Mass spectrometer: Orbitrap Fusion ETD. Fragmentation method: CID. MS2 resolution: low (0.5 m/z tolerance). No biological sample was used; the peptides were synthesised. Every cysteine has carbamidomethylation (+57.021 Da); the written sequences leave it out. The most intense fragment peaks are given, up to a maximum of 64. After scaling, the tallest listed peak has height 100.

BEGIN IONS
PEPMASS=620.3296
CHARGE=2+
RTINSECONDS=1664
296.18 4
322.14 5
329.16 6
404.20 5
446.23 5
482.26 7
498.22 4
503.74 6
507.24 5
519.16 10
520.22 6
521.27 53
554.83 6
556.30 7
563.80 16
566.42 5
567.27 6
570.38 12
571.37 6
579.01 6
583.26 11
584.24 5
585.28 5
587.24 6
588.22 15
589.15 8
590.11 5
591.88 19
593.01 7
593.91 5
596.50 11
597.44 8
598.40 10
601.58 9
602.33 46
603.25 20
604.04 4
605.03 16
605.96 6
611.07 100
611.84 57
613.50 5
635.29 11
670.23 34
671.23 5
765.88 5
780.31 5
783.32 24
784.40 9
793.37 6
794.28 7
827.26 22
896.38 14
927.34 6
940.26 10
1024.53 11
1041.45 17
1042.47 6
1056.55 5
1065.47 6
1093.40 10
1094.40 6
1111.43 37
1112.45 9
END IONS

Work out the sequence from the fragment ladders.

With a charge of 2+, the precursor at m/z 620.3296 amounts to 1238.645 Da as a neutral molecule.

y series, read from the C-terminus, beginning at water plus a proton (19.018):
y2 322.14: +303.12 = a gap that could be F + R, or M(+15.99) + R
y3 482.26: +160.12 = C(+57.02)
y4 583.26: +101.00 = T
y5 670.23: +86.97 = S
y6 783.32: +113.09 = L/I
y7 896.38: +113.06 = L/I
y8 1024.53: +128.15 = K/Q
y9 1111.43: +86.90 = S
Final y -> MH+: 128.22 = K/Q

Start at 1.007 (a proton) and follow the b series from the N-terminus:
b? 570.38: +569.37 = unidentified residues
b? 1065.47: +495.09 = unidentified residues
Interval from the last b ion to the full peptide (MH+ less H2O): 156.17 = R

Between the cleavages of b 1065.47 and y 322.14, by the precursor mass: 146.95 = F

Assigned peptide KSQLLSTCFR, theoretical mass 1238.644 Da. Caveat: nothing in these steps tells L from I or K from Q.

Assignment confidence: almost certain
Marked peaks:
322.14 y2
482.26 y3
556.30 y9^2+
570.38 b5
571.37 b5 iso1
583.26 y4
584.24 y4 iso1
611.07 p-18^2+
670.23 y5
671.23 y5 iso1
783.32 y6
784.40 y6 iso1
896.38 y7
1024.53 y8
1065.47 b9
1093.40 y9-18
1111.43 y9
1112.45 y9 iso1